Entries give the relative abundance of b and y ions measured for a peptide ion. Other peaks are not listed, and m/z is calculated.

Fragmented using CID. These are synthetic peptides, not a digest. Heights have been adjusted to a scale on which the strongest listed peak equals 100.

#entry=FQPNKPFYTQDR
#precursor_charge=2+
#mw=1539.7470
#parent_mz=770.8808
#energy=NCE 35
Mass,Relative,Annotation
276.134,4,b2
418.204,1,y3
519.252,2,y4
527.769,5,y8++
584.791,2,y9++
615.325,2,b5
633.317,100,y10++
682.315,3,y5
697.347,2,y11++
926.437,47,y7
1054.532,4,y8
1168.575,1,y9
1265.627,28,y10
1366.643,4,b11
//

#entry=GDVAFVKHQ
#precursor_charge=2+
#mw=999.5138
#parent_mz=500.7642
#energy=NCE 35
Mass,Relative,Annotation
147.076,4,y1
173.056,5,b2
256.153,2,y4++
272.124,18,b3
284.135,23,y2
329.687,12,y5++
343.161,28,b4
365.206,35,y6++
412.230,24,y3
414.740,100,y7++
427.730,6,b8++
472.253,24,y8++
490.230,14,b5
511.299,30,y4
589.298,13,b6
658.367,64,y5
717.393,1,b7
729.404,33,y6
828.473,1,y7
854.452,4,b8
//

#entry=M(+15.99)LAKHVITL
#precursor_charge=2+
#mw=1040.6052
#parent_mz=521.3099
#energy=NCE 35
Mass,Relative,Annotation
233.150,65,y2
261.127,11,b2
332.164,8,b3
346.234,6,y3
348.697,14,b6++
355.732,2,y6++
391.250,31,y7++
405.239,36,b7++
445.302,1,y4
447.792,6,y8++
455.763,100,b8++
460.259,8,b4
582.361,10,y5
597.318,4,b5
696.386,29,b6
710.456,7,y6
781.493,14,y7
809.470,78,b7
910.518,3,b8
//

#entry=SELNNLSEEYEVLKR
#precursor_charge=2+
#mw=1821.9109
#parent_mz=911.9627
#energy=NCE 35
Mass,Relative,Annotation
303.214,4,y2
330.166,2,b3
416.298,12,y3
444.209,2,b4
515.366,12,y4
558.252,4,b5
576.798,1,y9++
644.409,11,y5
671.336,10,b6
690.362,8,y11++
747.383,21,y12++
758.368,2,b7
803.925,51,y13++
807.472,24,y6
868.447,4,y14++
887.411,2,b8
936.515,22,y7
1016.453,3,b9
1065.557,25,y8
1152.589,100,y9
1179.516,1,b10
1265.674,20,y10
1308.559,3,b11
1379.717,13,y11
1407.627,4,b12
1493.759,6,y12
1520.712,2,b13
1648.807,1,b14
//

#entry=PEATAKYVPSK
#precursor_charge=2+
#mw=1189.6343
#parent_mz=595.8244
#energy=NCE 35
Mass,Relative,Annotation
227.103,19,b2
234.145,7,y2
298.140,19,b3
299.663,2,b6++
331.198,80,y3
361.216,1,y6++
381.195,7,b7++
396.734,1,y7++
399.187,6,b4
430.266,14,y4
447.258,2,y8++
470.225,10,b5
479.256,3,b9++
482.777,65,y9++
522.772,4,b10++
547.298,22,y10++
721.424,21,y6
761.383,11,b7
792.461,23,y7
860.451,100,b8
893.509,24,y8
957.504,5,b9
964.546,54,y9
1044.536,11,b10
1093.589,6,y10
//

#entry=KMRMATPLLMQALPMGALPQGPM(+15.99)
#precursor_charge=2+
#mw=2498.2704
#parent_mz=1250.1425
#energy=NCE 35
Mass,Relative,Annotation
416.244,1,b3
448.186,2,y4
545.239,53,y5
547.284,4,b4
618.321,2,b5
658.323,5,y6
719.369,5,b6
729.360,2,y7
786.381,2,y8
885.966,2,b16++
929.506,5,b8
978.027,6,b18++
1014.475,65,y10
1026.553,6,b19++
1042.590,14,b9
1090.582,27,b20++
1119.093,15,b21++
1127.559,10,y11
1167.620,10,b22++
1173.630,17,b10
1186.095,17,y22++
1198.596,3,y12
1301.689,8,b11
1326.654,4,y13
1372.726,15,b12
1457.695,13,y14
1485.810,100,b13
1713.903,7,b15
1770.925,2,b16
1780.916,5,y17
1841.962,6,b17
1955.046,56,b18
//

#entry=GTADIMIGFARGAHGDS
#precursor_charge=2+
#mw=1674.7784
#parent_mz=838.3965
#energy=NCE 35
Mass,Relative,Annotation
345.140,3,b4
415.157,11,y4
458.225,9,b5
459.215,2,y9++
487.726,1,y10++
543.216,8,y6
544.268,6,y11++
589.265,8,b6
609.788,7,y12++
631.322,1,b13++
666.330,28,y13++
699.317,50,y7
702.349,9,b7
723.843,12,y14++
728.362,20,b15++
759.371,11,b8
770.354,19,y8
785.875,100,b16++
809.886,48,y16++
906.439,3,b9
917.422,18,y9
974.444,91,y10
977.476,3,b10
1087.528,38,y11
1133.577,15,b11
1190.599,4,b12
1218.568,33,y12
1261.636,26,b13
1331.652,3,y13
//

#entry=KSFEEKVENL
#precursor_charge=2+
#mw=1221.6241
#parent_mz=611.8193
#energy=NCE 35
Mass,Relative,Annotation
216.134,2,b2
246.145,4,y2
311.148,1,b5++
363.203,1,b3
366.200,1,y6++
375.187,2,y3
424.729,2,b7++
430.722,5,y7++
474.256,6,y4
489.251,6,b8++
492.245,5,b4
504.256,2,y8++
546.272,16,b9++
547.772,7,y9++
602.351,100,y5
621.288,6,b5
731.393,10,y6
749.383,8,b6
848.451,10,b7
860.436,4,y7
977.494,11,b8
1007.504,10,y8
1094.536,19,y9
//

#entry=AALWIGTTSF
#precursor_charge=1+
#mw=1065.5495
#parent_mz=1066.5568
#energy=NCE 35
Mass,Relative,Annotation
442.245,41,b4
512.235,3,y5
555.329,100,b5
612.350,46,b6
625.319,83,y6
713.398,47,b7
811.398,76,y7
814.446,69,b8
901.478,86,b9
924.483,15,y8
995.520,2,y9
//

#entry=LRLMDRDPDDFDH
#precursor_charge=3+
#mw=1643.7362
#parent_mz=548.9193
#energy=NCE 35
Mass,Relative,Annotation
156.077,2,y1
270.192,2,b2
271.104,3,y2
373.143,3,y6++
383.277,2,b3
393.226,4,b6++
418.172,8,y3
430.656,3,y7++
450.740,71,b7++
499.266,7,b8++
508.707,14,y8++
514.317,13,b4
533.199,8,y4
556.779,12,b9++
566.221,1,y9++
614.293,45,b10++
629.344,14,b5
631.741,3,y10++
648.226,4,y5
687.827,5,b11++
688.283,7,y11++
745.279,100,y6
785.445,1,b6
860.306,1,y7
900.472,3,b7
//

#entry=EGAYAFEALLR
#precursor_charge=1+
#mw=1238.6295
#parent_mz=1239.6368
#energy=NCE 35
Mass,Relative,Annotation
401.287,2,y3
472.324,27,y4
492.209,1,b5
601.367,2,y5
639.277,3,b6
748.435,4,y6
768.320,3,b7
819.472,6,y7
839.357,6,b8
952.441,8,b9
982.536,6,y8
1053.573,8,y9
1065.525,3,b10
1110.594,100,y10
//